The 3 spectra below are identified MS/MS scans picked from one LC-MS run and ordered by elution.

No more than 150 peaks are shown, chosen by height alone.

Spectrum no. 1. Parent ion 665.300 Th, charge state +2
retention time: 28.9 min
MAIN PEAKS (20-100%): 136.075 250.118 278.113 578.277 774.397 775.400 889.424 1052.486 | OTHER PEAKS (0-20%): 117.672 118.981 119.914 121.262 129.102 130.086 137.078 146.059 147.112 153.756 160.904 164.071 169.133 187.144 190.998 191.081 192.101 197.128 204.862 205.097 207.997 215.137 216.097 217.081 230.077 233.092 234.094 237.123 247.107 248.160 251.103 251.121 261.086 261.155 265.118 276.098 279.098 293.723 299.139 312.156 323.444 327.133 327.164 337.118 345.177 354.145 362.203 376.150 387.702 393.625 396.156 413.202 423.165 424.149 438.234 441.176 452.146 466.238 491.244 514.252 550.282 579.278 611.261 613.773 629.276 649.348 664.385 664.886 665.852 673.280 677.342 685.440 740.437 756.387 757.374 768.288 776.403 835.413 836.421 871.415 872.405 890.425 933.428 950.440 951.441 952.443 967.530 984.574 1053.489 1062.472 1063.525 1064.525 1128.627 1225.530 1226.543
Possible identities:
1. NYYDPVSETNK, confident, 99%
Share of listed intensity explained: 72%
Bond coverage: 9 of 10
Precursor neutral mass: 1328.585 Da
Identified fragments: 129.102 -> y1-H2O, 130.086 -> y1-NH3, 136.075 -> Y immonium, 137.078 -> Y immonium iso1, 147.112 -> y1, 169.133 -> int(PV-CO), 197.128 -> int(PV), 216.097 -> int(TN), 217.081 -> int(SE), 250.118 -> a2, 251.103 -> int(YD-CO), 251.121 -> a2 iso1, 261.086 -> b2-NH3, 261.155 -> y2, 278.113 -> b2, 279.098 -> int(YD), 299.139 -> int(YY-CO), 312.156 -> int(DPV), 327.133 -> int(YY), 345.177 -> y3-NH3, 362.203 -> y3, 376.150 -> int(YDP), 387.702 -> y7++, 413.202 -> int(PVSE), 423.165 -> b3-H2O, 424.149 -> b3-NH3, 441.176 -> b3, 491.244 -> y4, 514.252 -> int(PVSET), 578.277 -> y5, 579.278 -> y5 iso1, 677.342 -> y6, 756.387 -> y7-H2O, 757.374 -> y7-NH3, 774.397 -> y7, 775.400 -> y7 iso1, 776.403 -> y7 iso2, 871.415 -> y8-H2O, 872.405 -> y8-NH3, 889.424 -> y8, 890.425 -> y8 iso1, 1052.486 -> y9, 1053.489 -> y9 iso1

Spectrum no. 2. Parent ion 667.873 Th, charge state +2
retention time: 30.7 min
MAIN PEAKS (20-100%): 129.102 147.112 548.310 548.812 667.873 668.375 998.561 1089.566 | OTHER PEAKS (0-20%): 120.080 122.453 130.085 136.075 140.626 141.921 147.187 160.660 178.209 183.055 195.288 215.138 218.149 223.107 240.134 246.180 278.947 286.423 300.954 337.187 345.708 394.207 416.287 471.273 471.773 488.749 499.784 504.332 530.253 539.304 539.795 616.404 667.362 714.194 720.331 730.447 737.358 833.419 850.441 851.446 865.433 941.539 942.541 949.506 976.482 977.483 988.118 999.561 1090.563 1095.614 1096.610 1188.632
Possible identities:
1. (pyro)-QKPGPNNSLGLVK, confident, 99%
Share of listed intensity explained: 81%
Bond coverage: 9 of 12
Precursor neutral mass: 1333.731 Da
Identified fragments: 129.102 -> y1-H2O, 130.085 -> y1-NH3, 147.112 -> y1, 223.107 -> b2-NH3, 240.134 -> b2, 246.180 -> y2, 337.187 -> b3, 394.207 -> b4, 416.287 -> y4, 471.273 -> y9++, 471.773 -> y9++ iso1, 488.749 -> b10++, 499.784 -> y10++, 539.304 -> y11-H2O++, 539.795 -> y11-NH3++, 548.310 -> y11++, 548.812 -> y11++ iso1, 616.404 -> y6, 667.873 -> precursor++, 668.375 -> precursor++ iso1, 730.447 -> y7, 941.539 -> y9, 942.541 -> y9 iso1, 976.482 -> b10, 977.483 -> b10 iso1, 998.561 -> y10, 999.561 -> y10 iso1, 1089.566 -> b11, 1090.563 -> b11 iso1, 1095.614 -> y11, 1096.610 -> y11 iso1, 1188.632 -> b12

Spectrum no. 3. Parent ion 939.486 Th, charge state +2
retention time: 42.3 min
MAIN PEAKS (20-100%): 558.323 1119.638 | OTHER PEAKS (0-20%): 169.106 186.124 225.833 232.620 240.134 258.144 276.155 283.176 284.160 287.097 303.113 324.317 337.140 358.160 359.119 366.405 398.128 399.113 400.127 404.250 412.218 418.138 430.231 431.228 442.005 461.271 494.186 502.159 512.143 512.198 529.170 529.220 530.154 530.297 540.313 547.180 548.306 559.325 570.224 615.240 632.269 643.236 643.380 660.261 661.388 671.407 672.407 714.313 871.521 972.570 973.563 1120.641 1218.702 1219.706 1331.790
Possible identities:
1. MGNDEIVFTSLIPGKEK, confident, 99%
Share of listed intensity explained: 80%
Bond coverage: 12 of 16
Precursor neutral mass: 1876.957 Da
Identified fragments: 186.124 -> int(GK), 258.144 -> y2-H2O, 276.155 -> y2, 283.176 -> int(PGK), 287.097 -> int(GND), 303.113 -> b3, 358.160 -> int(DEI), 359.119 -> int(NDE), 400.127 -> b4-H2O, 404.250 -> y3, 412.218 -> int(PGKE), 418.138 -> b4, 461.271 -> y4, 529.170 -> b5-H2O, 530.154 -> b5-NH3, 540.313 -> y5-H2O, 547.180 -> b5, 558.323 -> y5, 559.325 -> y5 iso1, 632.269 -> a6, 643.236 -> b6-NH3, 660.261 -> b6, 671.407 -> y6, 672.407 -> y6 iso1, 871.521 -> y8, 972.570 -> y9, 1119.638 -> y10, 1120.641 -> y10 iso1, 1218.702 -> y11, 1219.706 -> y11 iso1, 1331.790 -> y12

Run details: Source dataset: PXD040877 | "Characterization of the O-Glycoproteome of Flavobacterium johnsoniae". Source organism: Flavobacterium johnsoniae UW101. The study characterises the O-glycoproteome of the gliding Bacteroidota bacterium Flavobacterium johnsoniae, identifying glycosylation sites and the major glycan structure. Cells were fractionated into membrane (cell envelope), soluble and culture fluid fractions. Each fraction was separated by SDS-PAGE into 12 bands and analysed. Sample conditions: strain: UW101; extract: SDS-PAGE gel bands, trypsin digest. Digestion: trypsin. MS/MS acquired on Orbitrap Fusion Lumos.